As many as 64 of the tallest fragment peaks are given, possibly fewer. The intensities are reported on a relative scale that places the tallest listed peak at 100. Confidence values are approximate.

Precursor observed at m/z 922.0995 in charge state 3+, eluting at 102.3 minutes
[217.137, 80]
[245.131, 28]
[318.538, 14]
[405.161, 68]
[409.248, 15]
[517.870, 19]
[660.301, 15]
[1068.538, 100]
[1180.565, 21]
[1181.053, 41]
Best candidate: MIC[Carbamidomethyl]PVDESGKYTSEVPDYQGVYVK [0.60]
Precursor neutral mass: 2763.277 Da
Interpreted peaks:
[217.137, 80] "a2"
[245.131, 28] "b2"
[318.538, 14] "?"
[405.161, 68] "b3"
[409.248, 15] "y3"
[517.870, 19] "?"
[660.301, 15] "internal PDYQGV"
[1068.538, 100] "y9"
[1180.565, 21] "y21^2"
[1181.053, 41] "?"

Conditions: Sample: Caenorhabditis elegans. Experimental condition: material: whole animals, neuronal proteins labelled by TurboID; genotype: pan-neuronal pkc-1(A160E) gain of function; pan-neuronal TurboID; time: young adult; extract: streptavidin-enriched proteins, total peptides. The proteins were cleaved with trypsin. The instrument was Q Exactive HF, and the fragmentation method was HCD.